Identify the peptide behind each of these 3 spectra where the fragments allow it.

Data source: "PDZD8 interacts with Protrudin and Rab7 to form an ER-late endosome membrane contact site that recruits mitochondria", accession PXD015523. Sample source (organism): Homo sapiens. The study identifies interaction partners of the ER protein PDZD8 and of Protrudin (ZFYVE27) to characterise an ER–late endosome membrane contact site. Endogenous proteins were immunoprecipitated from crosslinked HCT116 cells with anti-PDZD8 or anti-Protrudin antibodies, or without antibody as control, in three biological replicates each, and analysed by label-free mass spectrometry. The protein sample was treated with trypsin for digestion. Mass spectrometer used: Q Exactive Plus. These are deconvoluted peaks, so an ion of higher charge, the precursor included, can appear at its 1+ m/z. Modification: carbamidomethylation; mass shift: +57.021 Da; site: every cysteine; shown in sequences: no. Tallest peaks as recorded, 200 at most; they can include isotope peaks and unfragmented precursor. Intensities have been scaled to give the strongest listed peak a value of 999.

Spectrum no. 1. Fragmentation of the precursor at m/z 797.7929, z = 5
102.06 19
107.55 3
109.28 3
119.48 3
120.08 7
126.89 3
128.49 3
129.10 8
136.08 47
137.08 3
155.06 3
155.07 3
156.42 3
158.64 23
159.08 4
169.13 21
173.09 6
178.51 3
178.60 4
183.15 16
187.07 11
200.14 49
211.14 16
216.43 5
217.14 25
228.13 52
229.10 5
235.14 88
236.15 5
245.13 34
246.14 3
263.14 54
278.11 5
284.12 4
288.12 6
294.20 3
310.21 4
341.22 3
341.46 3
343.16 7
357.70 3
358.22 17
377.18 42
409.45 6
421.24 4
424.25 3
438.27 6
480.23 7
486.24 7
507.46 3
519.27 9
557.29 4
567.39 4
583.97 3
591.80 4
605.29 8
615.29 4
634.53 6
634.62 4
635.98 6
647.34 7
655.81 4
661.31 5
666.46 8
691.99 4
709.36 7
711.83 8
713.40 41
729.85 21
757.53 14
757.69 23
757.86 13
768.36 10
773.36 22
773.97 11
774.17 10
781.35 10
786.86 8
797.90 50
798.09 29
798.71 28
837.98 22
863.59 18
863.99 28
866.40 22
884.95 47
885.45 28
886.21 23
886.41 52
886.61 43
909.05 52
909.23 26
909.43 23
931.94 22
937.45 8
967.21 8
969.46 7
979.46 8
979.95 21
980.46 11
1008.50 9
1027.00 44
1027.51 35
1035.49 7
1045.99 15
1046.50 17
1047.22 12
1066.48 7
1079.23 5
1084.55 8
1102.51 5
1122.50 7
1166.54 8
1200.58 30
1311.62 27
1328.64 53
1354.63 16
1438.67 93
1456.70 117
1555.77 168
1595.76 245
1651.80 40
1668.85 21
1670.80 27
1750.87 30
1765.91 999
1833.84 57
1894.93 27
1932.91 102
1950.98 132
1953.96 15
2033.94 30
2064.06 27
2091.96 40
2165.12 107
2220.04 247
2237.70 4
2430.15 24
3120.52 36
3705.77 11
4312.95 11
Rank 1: VYNLDFNPPHVHGIDDVTGEPLVQQEDDKPEAVAAR 0.90
Monoisotopic mass: 3983.9290 Da; Precursor mass error: -0.2 ppm; Species: Homo sapiens
Identified fragments:
102.06  imm(E)
120.08  imm(F)
136.08  imm(Y)
137.08  imm(Y) 13C
159.08  internal-TG
183.15  internal-PL-CO
187.07  internal-GE
200.14  internal-NL-CO
211.14  internal-PL
228.13  internal-NL
235.14  a2
236.15  a2 13C
245.13  b2-H2O
246.14  b2-H2O 13C
263.14  b2
278.11  internal-YN
284.12  internal-GEP
288.12  internal-TGE
310.21  internal-PLV
341.22  internal-LVQ
343.16  internal-NLD
377.18  b3
421.24  y8++
438.27  internal-PLVQ
486.24  y13+++
519.27  y14+++
591.80  y11-H2O++
605.29  b5
655.81  y12-H2O++
713.40  y7
866.40  b7
1008.50  b18-H2O++
1027.00  y19++
1045.99  b19++
1046.50  b19++ 13C
1200.58  y11
1311.62  y12-NH3
1328.64  y12
1438.67  y13-H2O
1456.70  y13
1555.77  y14
1651.80  y15-NH3
1668.85  y15
1765.91  y16
1833.84  b16
1894.93  y17
1932.91  b17
2033.94  b18
2220.04  b20
2430.15  b22
3705.77  y34-NH3

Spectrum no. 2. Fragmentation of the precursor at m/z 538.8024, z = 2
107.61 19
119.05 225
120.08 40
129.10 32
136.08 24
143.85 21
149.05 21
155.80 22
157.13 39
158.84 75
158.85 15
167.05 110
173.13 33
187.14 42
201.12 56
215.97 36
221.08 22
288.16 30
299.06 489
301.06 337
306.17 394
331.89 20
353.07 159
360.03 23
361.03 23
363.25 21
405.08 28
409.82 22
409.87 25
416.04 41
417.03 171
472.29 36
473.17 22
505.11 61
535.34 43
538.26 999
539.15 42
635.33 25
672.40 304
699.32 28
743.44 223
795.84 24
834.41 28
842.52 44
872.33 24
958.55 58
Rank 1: no peptide assigned

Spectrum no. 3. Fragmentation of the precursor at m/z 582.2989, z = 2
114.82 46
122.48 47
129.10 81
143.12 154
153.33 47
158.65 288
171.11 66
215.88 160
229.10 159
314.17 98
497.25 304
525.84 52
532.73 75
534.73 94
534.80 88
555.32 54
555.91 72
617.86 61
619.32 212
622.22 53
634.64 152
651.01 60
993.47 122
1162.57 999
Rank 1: no confident match